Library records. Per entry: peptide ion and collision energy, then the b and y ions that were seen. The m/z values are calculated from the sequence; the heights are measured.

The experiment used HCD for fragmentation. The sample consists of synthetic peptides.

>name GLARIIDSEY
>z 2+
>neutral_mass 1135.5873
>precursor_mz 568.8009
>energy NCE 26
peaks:
171.1128[37] (b2)
182.0812[670] (y1)
242.1499[6] (b3)
311.1237[66] (y2)
312.7132[7] (b6^2+)
370.2267[17] (b7^2+)
398.1558[40] (y3)
398.2510[39] (b4)
413.7427[40] (b8^2+)
478.2640[60] (b9^2+)
511.3351[60] (b5)
513.1827[46] (y4)
624.4191[350] (b6)
626.2668[12] (y5)
739.4461[303] (b7)
826.4781[313] (b8)
895.4520[20] (y7)
955.5208[999] (b9)
966.4891[74] (y8)
//

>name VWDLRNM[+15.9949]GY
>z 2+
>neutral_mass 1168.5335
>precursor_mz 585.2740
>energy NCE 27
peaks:
182.0812[72] (y1)
239.1026[48] (y2)
286.1550[276] (b2)
386.1380[15] (y3)
392.7086[6] (b6^2+)
401.1819[107] (b3)
466.2263[27] (b7^2+)
494.7371[40] (b8^2+)
500.1810[21] (y4)
514.2660[6] (b4)
535.7398[170] (y8^2+)
656.2820[98] (y5)
670.3671[42] (b5)
769.3661[199] (y6)
784.4100[25] (b6)
884.3931[999] (y7)
931.4454[40] (b7)
988.4669[40] (b8)
1070.4724[193] (y8)
//

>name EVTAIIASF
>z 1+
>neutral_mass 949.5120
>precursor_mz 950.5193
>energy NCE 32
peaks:
166.0863[38] (y1)
229.1183[159] (b2)
253.1183[122] (y2)
324.1554[26] (y3)
330.1660[276] (b3)
401.2031[999] (b4)
437.2395[15] (y4)
514.2871[576] (b5)
627.3712[92] (b6)
698.4083[31] (b7)
//

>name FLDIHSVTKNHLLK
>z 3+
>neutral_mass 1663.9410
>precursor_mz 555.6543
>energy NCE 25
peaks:
147.1128[95] (y1)
260.1969[30] (y2)
261.1598[128] (b2)
376.1867[58] (b3)
406.7187[9] (b7^2+)
457.2425[12] (b8^2+)
510.3398[7] (y4)
520.3166[21] (y9^2+)
588.8460[109] (y10^2+)
624.3828[25] (y5)
626.3297[8] (b5)
645.3881[108] (y11^2+)
646.8409[9] (b11^2+)
702.9016[999] (y12^2+)
713.3617[7] (b6)
759.4435[208] (y13^2+)
812.4301[11] (b7)
853.5254[17] (y7)
952.5938[9] (y8)
1039.6259[14] (y9)
//

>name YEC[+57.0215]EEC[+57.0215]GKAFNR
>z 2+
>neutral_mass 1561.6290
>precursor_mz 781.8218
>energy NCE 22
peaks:
175.1190[69] (y1)
436.2303[127] (y3)
453.1439[91] (b3)
507.2674[251] (y4)
582.1865[75] (b4)
635.7688[999] (y10^2+)
692.3839[164] (y6)
700.2901[182] (y11^2+)
711.2290[53] (b5)
852.4145[213] (y7)
871.2597[59] (b6)
981.4571[182] (y8)
1056.3761[135] (b8)
1110.4996[163] (y9)
1127.4132[115] (b9)
1270.5303[127] (y10)
//